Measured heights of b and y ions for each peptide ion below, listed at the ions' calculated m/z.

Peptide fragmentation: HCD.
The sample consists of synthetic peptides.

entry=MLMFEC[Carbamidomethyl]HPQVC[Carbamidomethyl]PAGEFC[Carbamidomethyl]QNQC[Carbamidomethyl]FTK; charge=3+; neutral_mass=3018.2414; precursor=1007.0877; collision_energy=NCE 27
mz  RelativeIntensity  annotation
147.113  14  y1
245.132  100  b2
248.160  25  y2
376.172  25  b3
395.229  16  y3
543.229  11  y8^2
555.260  29  y4
587.746  5  b9^2
616.763  16  y9^2
637.280  10  b10^2
652.283  6  b5
683.318  14  y5
709.795  4  y11^2
717.295  8  b11^2
745.314  5  y12^2
765.822  4  b12^2
793.840  74  y13^2
797.361  25  y6
801.340  8  b13^2
873.855  24  y14^2
894.372  8  b15^2
925.420  29  y7
949.373  15  b7
1035.945  12  y17^2
1085.450  51  y8
1104.475  4  y18^2
1174.484  10  b9
1184.490  7  y19^2
1232.519  38  y9
1249.011  9  y20^2
1273.553  32  b10
1322.545  24  y21^2
1361.561  10  y10
1388.066  24  y22^2
1418.583  40  y11
1433.583  42  b11
1586.673  36  y13
1601.673  5  b13
1746.703  5  y14
1787.737  5  b15

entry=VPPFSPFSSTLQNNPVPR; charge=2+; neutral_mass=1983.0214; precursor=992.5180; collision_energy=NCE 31
mz  RelativeIntensity  annotation
175.119  2  y1
197.128  20  b2
272.172  8  y2
294.181  4  b3
371.240  1  y3
441.250  4  b4
468.293  7  y4
528.282  7  b5
582.336  3  y5
625.334  1  b6
696.379  4  y6
728.881  4  y13^2
772.397  3  y14^2
772.403  3  b7
824.437  4  y7
894.457  6  y16^2
937.521  4  y8
942.984  100  y17^2
1038.569  4  y9
1125.601  6  y10
1160.599  1  b11
1212.633  9  y11
1359.702  4  y12
1456.754  40  y13
1543.786  11  y14
1613.796  1  b15
1690.855  4  y15
1787.907  24  y16
1884.960  1  y17

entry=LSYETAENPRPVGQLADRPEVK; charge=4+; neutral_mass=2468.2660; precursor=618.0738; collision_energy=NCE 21
mz  RelativeIntensity  annotation
147.113  2  y1
201.123  27  b2
246.181  7  y2
314.692  1  y5^2
364.187  2  b3
493.229  5  b4
521.298  2  y14^3
559.313  3  y15^3
581.280  3  b10^2
594.277  3  b5
602.327  8  y16^3
626.006  17  y17^3
654.867  3  y12^2
659.689  48  y18^3
702.703  45  y19^3
742.038  5  b20^3
757.057  100  y20^3
786.068  46  y21^3
902.987  1  y16^2